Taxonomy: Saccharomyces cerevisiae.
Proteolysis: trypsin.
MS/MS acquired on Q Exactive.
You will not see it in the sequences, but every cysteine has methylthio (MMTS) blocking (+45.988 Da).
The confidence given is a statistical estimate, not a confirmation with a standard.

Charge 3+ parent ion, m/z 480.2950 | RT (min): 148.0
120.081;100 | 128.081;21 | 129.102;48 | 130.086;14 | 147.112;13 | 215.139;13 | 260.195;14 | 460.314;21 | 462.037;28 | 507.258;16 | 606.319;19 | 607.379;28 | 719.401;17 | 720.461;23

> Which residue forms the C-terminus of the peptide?
Residue: lysine (K).

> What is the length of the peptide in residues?
The peptide is 12 residues long.

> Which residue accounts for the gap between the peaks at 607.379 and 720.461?
The gap is 113.082, which matches leucine or isoleucine (L/I), residue mass 113.084.

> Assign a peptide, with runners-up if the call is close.
KYQSVIIFSLLK [high]

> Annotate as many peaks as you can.
147.11: y1
260.20: y2
460.31: y4
607.38: y5
720.46: y6
507.26: b4
606.32: b5
719.40: b6
129.10: y1-H2O
130.09: y1-NH3
120.08: Imm-F